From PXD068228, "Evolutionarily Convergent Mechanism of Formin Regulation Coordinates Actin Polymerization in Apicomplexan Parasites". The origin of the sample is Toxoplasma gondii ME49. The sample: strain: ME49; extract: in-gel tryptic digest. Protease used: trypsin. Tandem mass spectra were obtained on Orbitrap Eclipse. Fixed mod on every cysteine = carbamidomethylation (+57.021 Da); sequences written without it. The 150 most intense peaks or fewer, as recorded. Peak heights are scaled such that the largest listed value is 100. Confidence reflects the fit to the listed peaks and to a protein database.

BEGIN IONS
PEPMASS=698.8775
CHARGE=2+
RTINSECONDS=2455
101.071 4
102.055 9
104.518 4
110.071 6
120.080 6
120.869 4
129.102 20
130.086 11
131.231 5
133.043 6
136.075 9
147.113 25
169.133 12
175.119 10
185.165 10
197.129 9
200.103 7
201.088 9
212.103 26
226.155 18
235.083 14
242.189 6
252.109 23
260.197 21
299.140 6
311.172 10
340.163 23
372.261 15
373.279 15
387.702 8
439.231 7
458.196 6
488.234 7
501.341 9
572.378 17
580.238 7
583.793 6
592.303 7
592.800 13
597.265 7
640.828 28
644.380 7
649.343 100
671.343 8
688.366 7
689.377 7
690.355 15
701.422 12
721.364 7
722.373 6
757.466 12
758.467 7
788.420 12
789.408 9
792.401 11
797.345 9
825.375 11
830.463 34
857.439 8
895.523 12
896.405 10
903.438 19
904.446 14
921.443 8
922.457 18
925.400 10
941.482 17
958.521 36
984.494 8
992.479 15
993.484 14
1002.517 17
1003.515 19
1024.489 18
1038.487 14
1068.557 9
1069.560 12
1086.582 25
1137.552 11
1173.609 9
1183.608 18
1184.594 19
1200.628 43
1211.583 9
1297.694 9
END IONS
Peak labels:
- 101.071: imm(Q)
- 102.055: imm(E)
- 129.102: y1-H2O
- 130.086: y1-NH3
- 147.113: y1
- 169.133: a2
- 197.129: b2
- 200.103: int(AQ)
- 201.088: int(EA)
- 212.103: int(PN)
- 242.189: y2-H2O
- 260.197: y2
- 311.172: b3
- 340.163: int(PNQ)
- 373.279: y3
- 439.231: b4
- 501.341: y4
- 572.378: y5
- 592.303: y10-NH3 2+
- 597.265: int(PNQQE)
- 640.828: y11-NH3 2+
- 649.343: y11 2+
- 701.422: y6
- 825.375: b7
- 830.463: y7
- 896.405: b8
- 958.521: y8
- 1069.560: y9-NH3
- 1086.582: y9
- 1137.552: b10
- 1183.608: y10-NH3
- 1200.628: y10
Candidate sequences:
* VPNQQEEAQLLK: 0.99
Monoisotopic mass: 1395.7358 Da
Precursor error: +3.3 ppm
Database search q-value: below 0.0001
From protein: Importin-beta N-terminal domain-containing protein (TGME49_222380, A0A125YMQ9)
Taxon: Toxoplasma gondii
Measured neutral mass: 1395.740 Da
Stretches of unproven order: none